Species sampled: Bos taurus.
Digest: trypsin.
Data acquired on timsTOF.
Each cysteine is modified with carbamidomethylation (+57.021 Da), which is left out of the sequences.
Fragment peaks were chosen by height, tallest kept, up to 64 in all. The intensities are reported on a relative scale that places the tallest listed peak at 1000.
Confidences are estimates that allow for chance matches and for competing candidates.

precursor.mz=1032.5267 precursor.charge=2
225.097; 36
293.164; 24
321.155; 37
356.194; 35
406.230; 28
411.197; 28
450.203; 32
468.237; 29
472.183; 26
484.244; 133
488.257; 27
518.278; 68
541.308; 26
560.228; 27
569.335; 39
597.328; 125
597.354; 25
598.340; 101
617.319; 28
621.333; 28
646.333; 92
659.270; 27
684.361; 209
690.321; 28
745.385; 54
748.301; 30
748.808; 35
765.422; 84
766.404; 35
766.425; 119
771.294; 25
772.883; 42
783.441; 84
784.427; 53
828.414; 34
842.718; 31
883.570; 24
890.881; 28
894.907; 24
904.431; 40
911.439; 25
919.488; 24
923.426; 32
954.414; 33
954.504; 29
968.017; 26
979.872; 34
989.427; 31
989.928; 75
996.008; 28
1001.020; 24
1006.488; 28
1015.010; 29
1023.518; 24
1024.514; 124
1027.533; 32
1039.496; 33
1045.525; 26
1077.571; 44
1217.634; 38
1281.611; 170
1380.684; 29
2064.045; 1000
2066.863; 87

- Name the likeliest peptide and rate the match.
  NQLQLSVGNAM(+15.99)FVQEELK
Est. probability: 0.99
Also possible: none

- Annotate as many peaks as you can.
  225.097 -> b2-18; 356.194 -> b3; 484.244 -> b4; 518.278 -> y4; 569.335 -> a5; 597.328 -> b5; 646.333 -> y5; 684.361 -> b6; 765.422 -> b7-18; 766.404 -> b7-17; 783.441 -> b7; 954.504 -> b9; 1023.518 -> parent-18(2+); 1039.496 -> y8; 1281.611 -> y11; 1380.684 -> y12

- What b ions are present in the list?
  b3, b4, b5, b6, b7 and b9.

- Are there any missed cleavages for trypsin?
  None present.

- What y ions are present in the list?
  y4, y5, y8, y11 and y12.

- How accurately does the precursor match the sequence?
  The calculated m/z is 1032.5251, so the error is +1.5 ppm.